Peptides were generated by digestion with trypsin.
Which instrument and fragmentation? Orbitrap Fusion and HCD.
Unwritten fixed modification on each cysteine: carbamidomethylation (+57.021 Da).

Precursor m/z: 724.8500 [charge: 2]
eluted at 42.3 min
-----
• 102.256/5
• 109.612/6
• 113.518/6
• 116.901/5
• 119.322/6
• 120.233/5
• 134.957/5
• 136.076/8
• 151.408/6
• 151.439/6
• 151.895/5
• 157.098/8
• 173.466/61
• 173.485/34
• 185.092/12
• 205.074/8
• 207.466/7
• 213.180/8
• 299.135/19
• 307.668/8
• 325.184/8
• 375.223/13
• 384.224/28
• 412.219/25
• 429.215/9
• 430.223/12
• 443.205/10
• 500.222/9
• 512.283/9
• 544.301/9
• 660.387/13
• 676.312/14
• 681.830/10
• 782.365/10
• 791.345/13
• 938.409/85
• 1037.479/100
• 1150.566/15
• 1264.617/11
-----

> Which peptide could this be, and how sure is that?
SPNIVFDDADLDK
ID confidence: 0.99
Could also be: none in contention

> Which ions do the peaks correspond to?
a2 157.10
b2 185.09
b3 299.14
int PNI 325.18
y3 375.22
a4 384.22
b4 412.22
y6 676.31
y7 791.35
y8 938.41
y9 1037.48
y10 1150.57
y11 1264.62

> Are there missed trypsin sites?
The peptide contains none.

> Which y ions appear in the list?
y3, y6, y7, y8, y9, y10 and y11.

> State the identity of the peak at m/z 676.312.
The peak at m/z 676.312 is y6: the last 6 residues (DADLDK), charge 1+.

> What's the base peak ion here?
That's y9 at m/z 1037.479, in other words the last 9 residues (VFDDADLDK), charge 1+.